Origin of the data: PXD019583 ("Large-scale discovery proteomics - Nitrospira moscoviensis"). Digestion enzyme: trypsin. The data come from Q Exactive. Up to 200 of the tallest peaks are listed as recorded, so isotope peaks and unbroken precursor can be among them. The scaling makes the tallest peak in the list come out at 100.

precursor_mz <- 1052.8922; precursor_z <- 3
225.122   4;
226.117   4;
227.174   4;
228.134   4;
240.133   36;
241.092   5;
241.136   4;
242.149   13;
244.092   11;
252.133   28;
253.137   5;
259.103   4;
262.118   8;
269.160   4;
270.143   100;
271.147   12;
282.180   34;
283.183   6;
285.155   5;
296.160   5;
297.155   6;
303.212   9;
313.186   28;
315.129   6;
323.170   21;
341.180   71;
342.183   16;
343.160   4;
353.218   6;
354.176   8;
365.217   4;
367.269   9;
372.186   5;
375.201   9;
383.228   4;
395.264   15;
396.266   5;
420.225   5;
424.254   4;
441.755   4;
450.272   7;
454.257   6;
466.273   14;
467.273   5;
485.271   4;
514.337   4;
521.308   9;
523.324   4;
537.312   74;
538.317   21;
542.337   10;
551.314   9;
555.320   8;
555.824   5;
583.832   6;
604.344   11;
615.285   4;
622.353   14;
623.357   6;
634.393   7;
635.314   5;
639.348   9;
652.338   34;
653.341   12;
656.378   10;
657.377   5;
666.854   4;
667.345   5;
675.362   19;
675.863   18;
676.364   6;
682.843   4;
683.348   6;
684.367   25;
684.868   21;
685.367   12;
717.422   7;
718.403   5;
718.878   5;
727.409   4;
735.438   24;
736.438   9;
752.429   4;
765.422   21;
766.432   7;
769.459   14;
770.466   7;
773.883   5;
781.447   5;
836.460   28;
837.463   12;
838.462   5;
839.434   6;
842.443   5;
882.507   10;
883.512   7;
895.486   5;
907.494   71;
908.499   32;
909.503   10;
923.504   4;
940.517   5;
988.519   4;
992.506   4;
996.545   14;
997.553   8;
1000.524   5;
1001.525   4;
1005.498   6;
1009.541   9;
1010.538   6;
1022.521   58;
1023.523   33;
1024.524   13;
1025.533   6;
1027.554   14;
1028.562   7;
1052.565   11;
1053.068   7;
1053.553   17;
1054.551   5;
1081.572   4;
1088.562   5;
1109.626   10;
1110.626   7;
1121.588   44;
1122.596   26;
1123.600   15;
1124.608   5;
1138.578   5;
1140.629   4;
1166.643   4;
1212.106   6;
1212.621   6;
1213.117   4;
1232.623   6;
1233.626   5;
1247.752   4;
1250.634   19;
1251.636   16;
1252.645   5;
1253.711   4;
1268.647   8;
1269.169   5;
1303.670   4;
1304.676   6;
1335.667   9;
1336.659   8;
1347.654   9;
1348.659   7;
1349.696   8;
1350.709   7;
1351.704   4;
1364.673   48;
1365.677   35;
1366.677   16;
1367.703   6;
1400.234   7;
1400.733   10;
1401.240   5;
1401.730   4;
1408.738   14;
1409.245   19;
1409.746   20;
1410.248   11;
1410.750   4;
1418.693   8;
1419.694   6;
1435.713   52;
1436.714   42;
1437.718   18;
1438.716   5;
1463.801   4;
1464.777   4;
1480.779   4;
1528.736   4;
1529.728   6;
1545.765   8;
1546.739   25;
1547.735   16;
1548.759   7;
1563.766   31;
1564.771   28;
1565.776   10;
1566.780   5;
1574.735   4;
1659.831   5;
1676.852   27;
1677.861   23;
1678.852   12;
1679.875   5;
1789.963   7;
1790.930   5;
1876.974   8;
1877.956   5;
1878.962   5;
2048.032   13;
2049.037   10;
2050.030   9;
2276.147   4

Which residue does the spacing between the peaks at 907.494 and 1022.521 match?
Between the peaks lies a gap of 115.027, matching aspartate (D), for which the residue mass is 115.027.

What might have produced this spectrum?
TPAAPLALFNLGNSLLQANEVDAAIDAYKR (confidence 99%)

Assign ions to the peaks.
303.212 (y2) | 466.273 (y3) | 537.312 (y4) | 269.160 (y4 2+) | 652.338 (y5) | 765.422 (y6) | 836.460 (y7) | 907.494 (y8) | 454.257 (y8 2+) | 1022.521 (y9) | 1121.588 (y10) | 1250.634 (y11) | 1364.673 (y12) | 682.843 (y12 2+) | 1435.713 (y13) | 1563.766 (y14) | 1676.852 (y15) | 1876.974 (y17) | 2048.032 (y19) | 1303.670 (y24 2+) | 1408.738 (y26 2+) | 270.143 (b3) | 341.180 (b4) | 551.314 (b6) | 622.353 (b7) | 735.438 (b8) | 882.507 (b9) | 996.545 (b10) | 1109.626 (b11) | 1166.643 (b12) | 635.314 (y5-NH3) | 1005.498 (y9-NH3) | 1232.623 (y11-H2O) | 1347.654 (y12-NH3) | 1418.693 (y13-NH3) | 1545.765 (y14-H2O) | 1546.739 (y14-NH3) | 1659.831 (y15-NH3) | 1400.234 (y26-NH3 2+) | 252.133 (b3-H2O) | 323.170 (b4-H2O) | 420.225 (b5-H2O) | 604.344 (b7-H2O) | 717.422 (b8-H2O) | 242.149 (a3) | 313.186 (a4) | 523.324 (a6) | 227.174 (int. LL) | 228.134 (int. NL) | 240.133 (int. PAA) | 241.092 (int. GNS-H2O) | 244.092 (int. NE) | 259.103 (int. GNS) | 262.118 (int. FN) | 282.180 (int. APL) | 285.155 (int. NLG) | 315.129 (int. ANE) | 343.160 (int. NEV) | 353.218 (int. AAPL) | 372.186 (int. LGNS) | 375.201 (int. LFN) | 395.264 (int. PLAL) | 450.272 (int. PAAPL) | 521.308 (int. PAAPLA) | 656.378 (int. PLALFN) | 241.136 (int. PAA isotope) | 253.137 (b3-H2O isotope) | 271.147 (b3 isotope) | 283.183 (int. APL isotope) | 342.183 (b4 isotope) | 396.266 (int. PLAL isotope) | 467.273 (y3 isotope) | 538.317 (y4 isotope) | 623.357 (b7 isotope) | 653.341 (y5 isotope) | 657.377 (int. PLALFN isotope) | 683.348 (y12 2+ isotope) | 736.438 (b8 isotope) | 766.432 (y6 isotope) | 837.463 (y7 isotope) | 838.462 (y7 2nd isotope) | 883.512 (b9 isotope) | 908.499 (y8 isotope) | 909.503 (y8 2nd isotope) | 997.553 (b10 isotope) | 1023.523 (y9 isotope) | 1024.524 (y9 2nd isotope) | 1025.533 (y9 3rd isotope) | 1110.626 (b11 isotope) | 1122.596 (y10 isotope) | 1123.600 (y10 2nd isotope) | 1124.608 (y10 3rd isotope) | 1233.626 (y11-H2O isotope) | 1251.636 (y11 isotope) | 1252.645 (y11 2nd isotope) | 1348.659 (y12-NH3 isotope) | 1365.677 (y12 isotope) | 1366.677 (y12 2nd isotope) | 1400.733 (y26-NH3 2+ isotope) | 1401.240 (y26-NH3 2+ 2nd isotope) | 1401.730 (y26-NH3 2+ 3rd isotope) | 1409.245 (y26 2+ isotope) | 1409.746 (y26 2+ 2nd isotope) | 1410.248 (y26 2+ 3rd isotope) | 1419.694 (y13-NH3 isotope) | 1436.714 (y13 isotope) | 1437.718 (y13 2nd isotope) | 1438.716 (y13 3rd isotope) | 1547.735 (y14-NH3 isotope) | 1564.771 (y14 isotope) | 1565.776 (y14 2nd isotope) | 1566.780 (y14 3rd isotope) | 1677.861 (y15 isotope) | 1678.852 (y15 2nd isotope) | 2049.037 (y19 isotope) | 2050.030 (y19 2nd isotope)